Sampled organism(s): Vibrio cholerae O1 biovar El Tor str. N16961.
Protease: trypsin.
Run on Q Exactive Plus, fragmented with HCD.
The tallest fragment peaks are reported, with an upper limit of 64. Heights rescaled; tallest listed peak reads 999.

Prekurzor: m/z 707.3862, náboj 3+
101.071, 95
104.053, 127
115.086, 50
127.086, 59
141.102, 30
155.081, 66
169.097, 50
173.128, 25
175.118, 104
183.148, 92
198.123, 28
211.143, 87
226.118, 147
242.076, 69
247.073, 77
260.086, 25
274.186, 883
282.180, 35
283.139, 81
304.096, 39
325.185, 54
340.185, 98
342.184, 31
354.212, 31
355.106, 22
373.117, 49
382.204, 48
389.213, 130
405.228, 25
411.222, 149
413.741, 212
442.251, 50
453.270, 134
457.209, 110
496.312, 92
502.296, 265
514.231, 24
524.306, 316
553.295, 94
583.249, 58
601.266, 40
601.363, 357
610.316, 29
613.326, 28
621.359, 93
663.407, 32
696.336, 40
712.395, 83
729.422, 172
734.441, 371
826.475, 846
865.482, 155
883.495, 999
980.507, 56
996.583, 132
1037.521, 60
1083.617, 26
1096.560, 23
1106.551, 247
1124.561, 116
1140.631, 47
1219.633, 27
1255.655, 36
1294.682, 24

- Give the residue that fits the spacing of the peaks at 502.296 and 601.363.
  Spacing 99.067 -> valine (V), residue mass 99.068.

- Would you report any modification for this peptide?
  Modifications to report: none.

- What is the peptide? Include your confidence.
  APIELPIMDGSLGPQVIDVR
Match probability: 99%
Close rivals: n/a

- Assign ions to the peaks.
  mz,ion
101.071,imm Q
104.053,imm M
127.086,int. GP-CO
141.102,a2
155.081,int. GP
169.097,b2
175.118,y1
183.148,int. PI-CO
198.123,int. PQ-CO
211.143,int. PI
226.118,int. PQ
242.076,int. DGS-H2O
247.073,int. MD
260.086,int. DGS
274.186,y2
282.180,b3
283.139,int. GPQ
304.096,int. MDG
325.185,int. PQV
340.185,int. PIE
342.184,int. PIM
382.204,int. GPQV
389.213,y3
405.228,y7-NH3++
411.222,b4
413.741,y7++
442.251,y8++
453.270,int. PIEL
457.209,int. PIMD
496.312,a5
502.296,y4
514.231,int. PIMDG
524.306,b5
553.295,int. PQVID
601.266,int. PIMDGS
601.363,y5
621.359,b6
663.407,int. PIELPI
712.395,y6-NH3
729.422,y6
734.441,b7
826.475,y7
865.482,b8
883.495,y8
980.507,b9
996.583,y9
1037.521,b10
1083.617,y10
1096.560,a11
1106.551,b11-H2O
1124.561,b11
1140.631,y11
1219.633,b12-H2O
1255.655,y12

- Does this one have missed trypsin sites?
  No missed cleavages.

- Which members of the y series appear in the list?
  y1, y2, y3, y4, y5, y6, y7, y8, y9, y10, y11 and y12.